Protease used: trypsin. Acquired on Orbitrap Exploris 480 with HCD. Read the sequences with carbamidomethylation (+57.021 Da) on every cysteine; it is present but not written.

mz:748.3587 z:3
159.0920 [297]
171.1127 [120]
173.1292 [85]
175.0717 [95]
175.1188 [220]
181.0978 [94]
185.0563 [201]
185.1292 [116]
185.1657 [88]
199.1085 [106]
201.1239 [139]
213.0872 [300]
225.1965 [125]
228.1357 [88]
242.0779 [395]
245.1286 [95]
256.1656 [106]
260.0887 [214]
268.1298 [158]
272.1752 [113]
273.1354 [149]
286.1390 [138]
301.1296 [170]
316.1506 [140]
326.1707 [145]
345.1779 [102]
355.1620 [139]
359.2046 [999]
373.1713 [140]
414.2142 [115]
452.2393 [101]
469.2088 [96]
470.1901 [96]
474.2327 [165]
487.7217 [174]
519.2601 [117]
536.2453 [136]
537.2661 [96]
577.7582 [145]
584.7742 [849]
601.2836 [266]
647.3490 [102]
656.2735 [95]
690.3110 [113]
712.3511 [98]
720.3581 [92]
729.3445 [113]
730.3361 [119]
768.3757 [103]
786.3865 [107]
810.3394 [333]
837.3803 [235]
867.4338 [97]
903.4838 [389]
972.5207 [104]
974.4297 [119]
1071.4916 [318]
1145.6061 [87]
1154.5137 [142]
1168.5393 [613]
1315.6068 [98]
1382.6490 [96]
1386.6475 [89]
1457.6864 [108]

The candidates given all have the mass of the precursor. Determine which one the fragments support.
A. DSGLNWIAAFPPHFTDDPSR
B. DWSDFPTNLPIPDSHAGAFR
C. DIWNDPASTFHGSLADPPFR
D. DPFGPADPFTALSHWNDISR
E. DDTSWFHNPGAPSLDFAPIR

A = DSGLNWIAAFPPHFTDDPSR.

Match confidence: 99%
Peak identities:
359.2046,y3
584.7742,y10(2+)
1168.5393,y10
242.0779,b3-H2O
1071.4916,y9
213.0872,int. DP
159.0920,imm W
837.3803,y7
175.1188,y1
260.0887,b3
185.0563,b2-H2O
487.7217,y8(2+)
301.1296,int. NW
474.2327,y4
273.1354,int. NW-CO
373.1713,b4
355.1620,b4-H2O
536.2453,y9(2+)
171.1127,int. GL
974.4297,y8
185.1292,int. IA
414.2142,int. LNW
729.3445,y13(2+)
690.3110,y6
1457.6864,y13
786.3865,b7
256.1656,int. IAA
768.3757,b7-H2O
345.1779,a4
1315.6068,y11
470.1901,b5-NH3
469.2088,b5-H2O
656.2735,b6-NH3
245.1286,y2-NH3
175.0717,a2
1386.6475,y12
228.1357,int. LN